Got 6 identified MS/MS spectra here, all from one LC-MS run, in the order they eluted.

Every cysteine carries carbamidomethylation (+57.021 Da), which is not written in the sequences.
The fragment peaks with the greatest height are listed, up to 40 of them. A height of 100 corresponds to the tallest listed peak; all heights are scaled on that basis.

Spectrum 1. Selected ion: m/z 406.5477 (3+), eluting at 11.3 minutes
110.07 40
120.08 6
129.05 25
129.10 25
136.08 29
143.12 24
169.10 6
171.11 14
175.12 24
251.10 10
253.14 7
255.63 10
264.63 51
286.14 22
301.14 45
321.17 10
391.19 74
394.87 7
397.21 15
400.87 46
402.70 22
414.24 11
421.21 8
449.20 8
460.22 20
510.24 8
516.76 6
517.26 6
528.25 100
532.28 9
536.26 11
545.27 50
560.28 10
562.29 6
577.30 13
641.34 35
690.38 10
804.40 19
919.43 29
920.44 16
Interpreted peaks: 175.12 is y(1) +R, 391.19 is y(3) +SE, 528.25 is y(4) +H, 264.63 is y(4)++, 641.34 is y(5) +L, 321.17 is y(5)++, 804.40 is y(6) +Y, 402.70 is y(6)++, 919.43 is y(7) +D, 460.22 is y(7)++, 516.76 is y(8)++ +L, 545.27 is y(9)++ +G, 414.24 is b(4), 577.30 is b(5) +Y, 690.38 is b(6) +L, 510.24 is y(4)-H2O, 255.63 is y(4)-H2O++, 536.26 is y(9)-H2O++, 169.10 is b(2)-NH3, 397.21 is b(4)-NH3, 560.28 is b(5)-NH3, 400.87 is precursor-NH3+++, 143.12 is int(GL-CO), 171.11 is int(GL), 286.14 is int(GLD), 449.20 is int(GLDY), 110.07 is immonium H, 136.08 is immonium Y, 517.26 is y(8)++ iso1
Peptide matches:
1) KGLDYLHSER | 0.99
Modified residues: none
Error: +1.0 ppm
Share of listed intensity explained: 82%
From protein: Serine/threonine-protein kinase 25 (STK25, O00506)
Residues the ladder does not order: S8-E9

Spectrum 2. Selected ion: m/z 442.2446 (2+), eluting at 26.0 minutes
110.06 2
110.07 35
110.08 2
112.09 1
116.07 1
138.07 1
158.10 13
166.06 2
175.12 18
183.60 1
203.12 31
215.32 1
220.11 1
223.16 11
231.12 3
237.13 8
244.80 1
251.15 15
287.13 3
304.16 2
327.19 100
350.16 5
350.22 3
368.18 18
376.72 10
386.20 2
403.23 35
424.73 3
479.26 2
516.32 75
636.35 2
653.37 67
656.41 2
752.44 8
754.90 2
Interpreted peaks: 175.12 is y(1) +R, 304.16 is y(2) +E, 403.23 is y(3) +V, 516.32 is y(4) +L, 653.37 is y(5) +H, 327.19 is y(5)++, 752.44 is y(6) +V, 376.72 is y(6)++, 231.12 is b(2) +MV, 368.18 is b(3) +H, 287.13 is y(2)-NH3, 386.20 is y(3)-NH3, 636.35 is y(5)-NH3, 350.16 is b(3)-H2O, 203.12 is a(2), 223.16 is int(HL-CO), 237.13 is int(VH), 251.15 is int(HL), 350.22 is int(VHL), 479.26 is int(HLVE), 110.07 is immonium H, 112.09 is immonium R-NH3
Peptide matches:
1) MVHLVER | 0.99
Modified residues: none
Error: +0.1 ppm
Share of listed intensity explained: 93%
From protein: Serine/threonine-protein kinase 25 (STK25, O00506)
Residues the ladder does not order: none

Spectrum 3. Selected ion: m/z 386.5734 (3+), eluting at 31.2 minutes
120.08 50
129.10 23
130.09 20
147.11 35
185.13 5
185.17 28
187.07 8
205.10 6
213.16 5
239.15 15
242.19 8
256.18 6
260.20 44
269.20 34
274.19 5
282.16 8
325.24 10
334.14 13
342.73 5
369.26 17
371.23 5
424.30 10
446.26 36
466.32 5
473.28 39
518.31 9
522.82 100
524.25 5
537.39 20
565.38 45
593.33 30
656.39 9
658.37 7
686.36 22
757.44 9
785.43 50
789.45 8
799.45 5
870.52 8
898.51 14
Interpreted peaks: 147.11 is y(1) +K, 260.20 is y(2) +L, 446.26 is y(4) +GE, 593.33 is y(5) +F, 789.45 is y(7) +PV, 473.28 is y(8)++ +R, 522.82 is y(9)++ +V, 213.16 is b(2) +LV, 369.26 is b(3) +R, 185.13 is b(3)++, 466.32 is b(4) +P, 565.38 is b(5) +V, 898.51 is b(8) +FGE, 129.10 is y(1)-H2O, 130.09 is y(1)-NH3, 242.19 is y(2)-H2O, 371.23 is y(3)-H2O, 274.19 is b(5)-H2O++, 185.17 is a(2), 537.39 is a(5), 870.52 is a(8), 187.07 is int(GE), 205.10 is int(FG), 256.18 is int(VR), 334.14 is int(FGE), 120.08 is immonium F
Peptide matches:
1) LVRPVFGELK | 0.99
Modified residues: none
Error: +1.3 ppm
Share of listed intensity explained: 75%
From protein: Serine/threonine-protein kinase 25 (STK25, O00506)
Residues the ladder does not order: G7-E8

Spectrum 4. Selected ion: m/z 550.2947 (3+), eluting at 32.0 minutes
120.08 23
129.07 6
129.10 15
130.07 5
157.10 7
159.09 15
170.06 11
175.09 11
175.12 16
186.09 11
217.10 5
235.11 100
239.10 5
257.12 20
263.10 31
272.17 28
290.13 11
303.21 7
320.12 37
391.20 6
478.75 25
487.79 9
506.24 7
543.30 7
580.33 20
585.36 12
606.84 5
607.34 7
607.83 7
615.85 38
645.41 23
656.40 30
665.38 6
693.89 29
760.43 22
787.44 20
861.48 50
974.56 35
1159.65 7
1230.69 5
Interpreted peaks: 175.12 is y(1) +R, 303.21 is y(2) +K, 645.41 is y(5) +TQI, 760.43 is y(6) +D, 861.48 is y(7) +T, 974.56 is y(8) +L, 487.79 is y(8)++, 1159.65 is y(10) +GQ, 580.33 is y(10)++, 1230.69 is y(11) +A, 615.85 is y(11)++, 665.38 is y(12)++ +V, 693.89 is y(13)++ +G, 263.10 is b(2) +DF, 320.12 is b(3) +G, 543.30 is y(9)-NH3++, 606.84 is y(11)-H2O++, 235.11 is a(2), 129.07 is int(AG), 129.10 is int(GV-CO), 157.10 is int(GV), 186.09 is int(GQ), 257.12 is int(AGQ), 120.08 is immonium F, 607.34 is y(11)-H2O++ iso1
Peptide matches:
1) DFGVAGQLTDTQIKR | 0.99
Modified residues: none
Error: +2.6 ppm
Share of listed intensity explained: 73%
Residues the ladder does not order: D1-F2, G6-Q7, T11-I13

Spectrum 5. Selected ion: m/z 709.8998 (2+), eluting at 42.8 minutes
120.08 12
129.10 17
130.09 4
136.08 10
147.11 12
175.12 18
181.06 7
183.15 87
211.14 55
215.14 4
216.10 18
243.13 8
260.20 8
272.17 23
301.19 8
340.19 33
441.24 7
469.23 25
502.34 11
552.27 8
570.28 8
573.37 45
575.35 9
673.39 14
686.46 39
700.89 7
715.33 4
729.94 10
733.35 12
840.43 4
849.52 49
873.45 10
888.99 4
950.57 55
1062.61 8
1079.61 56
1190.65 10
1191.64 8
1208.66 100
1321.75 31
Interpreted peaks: 175.12 is y(1) +R, 502.34 is y(4) +TIL, 573.37 is y(5) +A, 686.46 is y(6) +I, 849.52 is y(7) +Y, 950.57 is y(8) +T, 1079.61 is y(9) +E, 1208.66 is y(10) +E, 1321.75 is y(11) +L, 211.14 is b(2) +PL, 340.19 is b(3) +E, 469.23 is b(4) +E, 570.28 is b(5) +T, 733.35 is b(6) +Y, 1190.65 is y(10)-H2O, 1191.64 is y(10)-NH3, 552.27 is b(5)-H2O, 715.33 is b(6)-H2O, 183.15 is a(2), 441.24 is a(4), 700.89 is precursor-H2O++, 215.14 is int(TI), 243.13 is int(LE), 136.08 is immonium Y
Peptide matches:
1) PLEETYIATILR | 0.99
Modified residues: none
Error: +2.4 ppm
Share of listed intensity explained: 80%
From protein: Serine/threonine-protein kinase 25 (STK25, O00506)
Residues the ladder does not order: T9-L11

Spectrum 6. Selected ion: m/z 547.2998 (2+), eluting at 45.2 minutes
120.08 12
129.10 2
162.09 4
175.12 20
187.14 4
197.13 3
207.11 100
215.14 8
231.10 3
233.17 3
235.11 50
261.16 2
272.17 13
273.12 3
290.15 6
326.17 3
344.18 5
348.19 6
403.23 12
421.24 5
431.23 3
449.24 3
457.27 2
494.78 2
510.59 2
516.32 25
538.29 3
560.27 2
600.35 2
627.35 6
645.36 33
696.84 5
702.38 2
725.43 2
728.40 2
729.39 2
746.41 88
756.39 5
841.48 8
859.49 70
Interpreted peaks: 175.12 is y(1) +R, 290.15 is y(2) +D, 403.23 is y(3) +I, 516.32 is y(4) +L, 645.36 is y(5) +E, 746.41 is y(6) +T, 859.49 is y(7) +L, 235.11 is b(2) +SF, 348.19 is b(3) +L, 449.24 is b(4) +T, 273.12 is y(2)-NH3, 627.35 is y(5)-H2O, 728.40 is y(6)-H2O, 841.48 is y(7)-H2O, 421.24 is y(7)-H2O++, 494.78 is y(8)-H2O++, 431.23 is b(4)-H2O, 560.27 is b(5)-H2O, 207.11 is a(2), 538.29 is precursor-H2O++, 187.14 is int(LT-CO), 197.13 is int(LT-H2O), 215.14 is int(LT), 231.10 is int(TE), 233.17 is int(FL-CO), 261.16 is int(FL), 326.17 is int(LTE-H2O), 344.18 is int(LTE), 457.27 is int(LTEL), 120.08 is immonium F
Peptide matches:
1) SFLTELIDR | 0.99
Modified residues: none
Error: +3.2 ppm
Share of listed intensity explained: 93%
From protein: Serine/threonine-protein kinase 25 (STK25, O00506)
Residues the ladder does not order: S1-F2

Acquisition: Sample from Homo sapiens. Fragmentation was carried out by HCD.